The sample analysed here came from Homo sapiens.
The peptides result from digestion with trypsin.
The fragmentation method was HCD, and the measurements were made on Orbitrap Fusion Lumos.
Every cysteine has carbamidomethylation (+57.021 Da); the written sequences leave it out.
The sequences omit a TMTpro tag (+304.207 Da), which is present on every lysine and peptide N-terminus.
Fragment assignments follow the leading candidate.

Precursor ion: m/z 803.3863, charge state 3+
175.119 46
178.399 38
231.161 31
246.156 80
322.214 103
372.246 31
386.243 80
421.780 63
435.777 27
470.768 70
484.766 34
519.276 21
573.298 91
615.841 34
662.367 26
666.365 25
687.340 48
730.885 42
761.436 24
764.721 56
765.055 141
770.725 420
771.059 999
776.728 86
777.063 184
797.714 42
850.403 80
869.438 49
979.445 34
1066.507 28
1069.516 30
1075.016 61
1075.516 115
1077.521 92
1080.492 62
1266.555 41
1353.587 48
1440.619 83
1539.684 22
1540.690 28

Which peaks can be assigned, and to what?
- y1, 175.119
- y2, 246.156
- y5, 573.298
- y6, 687.340
- y7, 850.403
- y8, 979.445
- y9, 1080.492
- y11, 1266.555
- y12, 1353.587
- y13, 1440.619
- y14, 1539.684
- b1++, 231.161
- b5++, 484.766
- b3-H3PO4++, 322.214
- b4-H3PO4++, 386.243
- b5-H3PO4++, 435.777
- b6-H2O++, 519.276
- b9-H3PO4++, 615.841
- b10-H3PO4++, 666.365
- b11-H3PO4++, 730.885
- b13-H3PO4++, 869.438
- precursor-H3PO4+++, 770.725
- precursor-NH3+++, 797.714
- precursor-H3PO4+++ isotope, 771.059
- y14 isotope, 1540.690

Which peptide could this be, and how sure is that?
RIS[Phospho]QVSSGETEYNPTEAR (confident)